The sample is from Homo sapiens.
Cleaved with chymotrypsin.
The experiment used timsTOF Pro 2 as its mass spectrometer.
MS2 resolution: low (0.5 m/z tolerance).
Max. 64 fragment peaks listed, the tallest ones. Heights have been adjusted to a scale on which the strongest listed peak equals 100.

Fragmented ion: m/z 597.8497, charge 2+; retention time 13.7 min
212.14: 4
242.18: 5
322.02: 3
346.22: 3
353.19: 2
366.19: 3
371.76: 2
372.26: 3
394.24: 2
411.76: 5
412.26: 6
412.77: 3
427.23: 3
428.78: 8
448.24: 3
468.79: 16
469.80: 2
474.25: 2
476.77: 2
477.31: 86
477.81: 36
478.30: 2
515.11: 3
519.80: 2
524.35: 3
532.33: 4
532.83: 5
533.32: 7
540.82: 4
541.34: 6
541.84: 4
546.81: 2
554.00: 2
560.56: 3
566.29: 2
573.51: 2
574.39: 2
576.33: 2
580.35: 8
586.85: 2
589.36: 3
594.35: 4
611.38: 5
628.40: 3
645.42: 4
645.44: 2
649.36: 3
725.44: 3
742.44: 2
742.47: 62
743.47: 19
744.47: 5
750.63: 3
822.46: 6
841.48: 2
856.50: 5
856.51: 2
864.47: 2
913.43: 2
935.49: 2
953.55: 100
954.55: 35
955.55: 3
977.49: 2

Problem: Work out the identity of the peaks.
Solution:
574.39	y5
645.42	y6
742.47	y7
856.50	y8
428.78	y8²⁺
953.55	y9
477.31	y9²⁺
864.47	b8
935.49	b9
628.40	y6-NH3
725.44	y7-NH3
533.32	b5-NH3
743.47	y7 M+1
954.55	y9 M+1

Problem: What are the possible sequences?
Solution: LQPNPASRAKL - very strong, 99%

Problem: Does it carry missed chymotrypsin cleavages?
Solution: Cleavage was missed after L1, for a total of 1.